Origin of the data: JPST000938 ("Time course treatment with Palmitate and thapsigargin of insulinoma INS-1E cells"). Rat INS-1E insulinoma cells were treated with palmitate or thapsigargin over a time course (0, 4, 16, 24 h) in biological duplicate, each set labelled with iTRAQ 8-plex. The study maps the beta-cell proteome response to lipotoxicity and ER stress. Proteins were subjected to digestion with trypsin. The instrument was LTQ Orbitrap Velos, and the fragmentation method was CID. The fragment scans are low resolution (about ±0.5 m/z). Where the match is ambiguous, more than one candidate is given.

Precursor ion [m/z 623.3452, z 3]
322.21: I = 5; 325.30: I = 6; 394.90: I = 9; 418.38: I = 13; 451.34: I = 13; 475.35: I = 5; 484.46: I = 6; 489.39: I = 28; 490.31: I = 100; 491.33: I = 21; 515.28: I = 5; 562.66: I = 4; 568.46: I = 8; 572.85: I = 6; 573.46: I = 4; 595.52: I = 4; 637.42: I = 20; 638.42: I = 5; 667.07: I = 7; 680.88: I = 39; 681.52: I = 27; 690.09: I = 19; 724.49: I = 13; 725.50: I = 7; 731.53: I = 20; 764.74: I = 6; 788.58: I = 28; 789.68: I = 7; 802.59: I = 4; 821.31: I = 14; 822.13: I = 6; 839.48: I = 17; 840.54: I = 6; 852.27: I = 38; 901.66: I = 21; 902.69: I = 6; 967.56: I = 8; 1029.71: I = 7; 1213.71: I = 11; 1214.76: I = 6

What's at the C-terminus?
Phenylalanine (F).

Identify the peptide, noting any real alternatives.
{"[+304.2054]-LAIEGLQDSFPARF": "99%"}

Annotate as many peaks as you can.
490.31 y4+
680.88 b10-H2O++
852.27 b13++
788.58 b5+
489.39 b2+
491.33 y4+ iso1
901.66 b6+
637.42 y5+
731.53 b4+
690.09 b10++
839.48 y7+
724.49 y6+
451.34 b6++
418.38 b1+
1213.71 b9-H2O+
394.90 b5++
967.56 y8+
1029.71 b7+
789.68 b5+ iso1
725.50 y6+ iso1
572.85 b8++
902.69 b6+ iso1
840.54 y7+ iso1
484.46 y8++
475.35 y8-H2O++
638.42 y5+ iso1
322.21 y2+

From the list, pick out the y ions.
y2, y4, y5, y6, y7 and y8.

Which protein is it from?
Clavesin-1 (Clvs1, A6JFQ6, Rattus norvegicus), residues 204 to 217 (other genes whose proteins hold it: 1).

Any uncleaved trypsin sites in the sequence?
missed=1; after R13.

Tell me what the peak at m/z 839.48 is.
m/z 839.48 is assigned as y7+, that is, the last 7 residues (DSFPARF), charge 1+.